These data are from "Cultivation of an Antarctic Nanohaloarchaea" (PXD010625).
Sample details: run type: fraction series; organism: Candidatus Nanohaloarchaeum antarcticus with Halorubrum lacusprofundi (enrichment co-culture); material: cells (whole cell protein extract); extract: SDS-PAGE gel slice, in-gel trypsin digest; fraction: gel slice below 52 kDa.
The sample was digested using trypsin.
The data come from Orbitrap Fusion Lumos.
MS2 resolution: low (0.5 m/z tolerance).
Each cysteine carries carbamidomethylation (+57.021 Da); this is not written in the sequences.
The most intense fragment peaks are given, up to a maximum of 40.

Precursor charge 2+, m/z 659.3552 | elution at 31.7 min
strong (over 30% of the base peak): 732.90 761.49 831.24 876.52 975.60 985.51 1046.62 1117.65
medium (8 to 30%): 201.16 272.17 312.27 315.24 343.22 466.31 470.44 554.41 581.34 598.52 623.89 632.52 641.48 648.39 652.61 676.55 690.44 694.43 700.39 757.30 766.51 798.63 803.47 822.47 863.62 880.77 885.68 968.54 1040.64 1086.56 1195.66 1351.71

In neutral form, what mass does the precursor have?
The value is 1316.696 Da, the product of (m/z − 1.00728) and 2.

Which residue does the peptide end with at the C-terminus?
K = lysine.

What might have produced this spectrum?
AEAAVDAGYPILK (99%)

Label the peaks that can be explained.
201.16 = b2; 272.17 = b3; 315.24 = a4; 343.22 = b4; 470.44 = y4; 623.89 = y12++; 690.44 = y6; 761.49 = y7; 876.52 = y8; 975.60 = y9; 1040.64 = b11-H2O; 1046.62 = y10; 1117.65 = y11

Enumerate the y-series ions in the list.
y4, y6, y7, y8, y9, y10, y11 and y12.

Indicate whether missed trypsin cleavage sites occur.
None.

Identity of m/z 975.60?
The peak at m/z 975.60 belongs to y9, i.e. the last 9 residues (VDAGYPILK), charge 1+.

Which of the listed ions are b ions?
b2, b3 and b4.